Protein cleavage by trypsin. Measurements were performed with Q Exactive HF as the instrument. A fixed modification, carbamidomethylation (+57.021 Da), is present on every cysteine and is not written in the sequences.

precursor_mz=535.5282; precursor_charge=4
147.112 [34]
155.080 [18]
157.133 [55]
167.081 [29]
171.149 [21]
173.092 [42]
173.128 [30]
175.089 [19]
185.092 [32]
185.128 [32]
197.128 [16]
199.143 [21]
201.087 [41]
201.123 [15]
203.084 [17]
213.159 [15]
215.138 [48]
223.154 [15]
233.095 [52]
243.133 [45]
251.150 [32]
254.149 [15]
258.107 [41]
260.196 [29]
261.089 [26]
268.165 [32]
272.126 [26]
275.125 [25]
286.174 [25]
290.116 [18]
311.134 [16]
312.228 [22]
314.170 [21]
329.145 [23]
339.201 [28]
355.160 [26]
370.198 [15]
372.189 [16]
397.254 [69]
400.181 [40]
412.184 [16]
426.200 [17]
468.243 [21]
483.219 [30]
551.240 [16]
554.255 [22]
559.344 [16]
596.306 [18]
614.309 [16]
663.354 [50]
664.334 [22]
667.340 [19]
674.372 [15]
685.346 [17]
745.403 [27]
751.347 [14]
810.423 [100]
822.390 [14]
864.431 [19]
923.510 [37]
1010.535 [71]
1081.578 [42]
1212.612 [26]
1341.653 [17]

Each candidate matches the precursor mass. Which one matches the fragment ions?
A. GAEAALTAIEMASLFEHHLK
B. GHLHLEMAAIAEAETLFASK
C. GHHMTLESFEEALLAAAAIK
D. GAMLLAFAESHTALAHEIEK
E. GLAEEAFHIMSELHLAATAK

A; GAEAALTAIEMASLFEHHLK. A count of matched b and y ions gives 15 for A, 1 for B, 2 for C, 1 for D and 1 for E.

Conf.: near certain
Assigned peaks:
147.11: y1
260.20: y2
397.25: y3
663.35: y5
810.42: y6
923.51: y7
1010.54: y8
1081.58: y9
1212.61: y10
1341.65: y11
258.11: b3
329.15: b4
400.18: b5
614.31: b7
685.35: b8
311.13: b4-H2O
596.31: b7-H2O
667.34: b8-H2O
372.19: a5
268.17: internal ALT-H2O
286.17: internal ALT
290.12: internal MAS
314.17: internal AIE
Likely also present: VVLVMESVADALVEK (3+, m/z 534.63): b2 199.14, b3 312.23, y5 559.34, y6 674.37, y7 745.40